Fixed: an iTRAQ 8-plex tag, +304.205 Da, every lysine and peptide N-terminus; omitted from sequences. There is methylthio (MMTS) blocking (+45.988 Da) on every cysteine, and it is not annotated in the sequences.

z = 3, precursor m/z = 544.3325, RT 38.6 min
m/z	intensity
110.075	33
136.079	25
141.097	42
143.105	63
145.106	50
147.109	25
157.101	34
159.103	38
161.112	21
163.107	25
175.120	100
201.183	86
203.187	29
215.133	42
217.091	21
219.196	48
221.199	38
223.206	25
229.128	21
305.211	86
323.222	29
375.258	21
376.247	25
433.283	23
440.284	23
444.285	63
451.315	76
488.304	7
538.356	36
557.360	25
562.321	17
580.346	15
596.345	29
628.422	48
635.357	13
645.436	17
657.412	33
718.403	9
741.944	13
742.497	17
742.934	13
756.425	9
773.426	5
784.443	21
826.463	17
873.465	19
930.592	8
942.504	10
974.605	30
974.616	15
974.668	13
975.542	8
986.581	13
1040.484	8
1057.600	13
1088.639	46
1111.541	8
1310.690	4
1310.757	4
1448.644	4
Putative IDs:
* RIALTDNALIAR: high
Chemical formula: C64[13C]7H127N22[15N]O20 | Matched intensity: 23% | Cleavages seen: 7 of 11 | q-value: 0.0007 | Precursor neutral mass: 1629.976 Da
Assignments:
* 175.120 = y1
* 229.128 = y2-17
* 323.222 = b3^2+
* 580.346 = b8^2+
* 628.422 = b3-17
* 645.436 = b3
* 657.412 = y6
* 873.465 = y8
* 974.605 = b6
* 986.581 = y9
* 1057.600 = y10
* 1088.639 = b7

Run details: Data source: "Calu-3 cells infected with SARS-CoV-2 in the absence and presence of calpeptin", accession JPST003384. The sample analysed here came from Homo sapiens. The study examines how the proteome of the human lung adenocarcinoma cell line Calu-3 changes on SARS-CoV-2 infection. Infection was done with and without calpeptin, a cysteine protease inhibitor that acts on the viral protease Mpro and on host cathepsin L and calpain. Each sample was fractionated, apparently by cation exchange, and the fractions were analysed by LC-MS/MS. Sample conditions: strain: Calu-3; material: cells. Digestion of the proteins employed trypsin. Data were collected on TripleTOF 5600.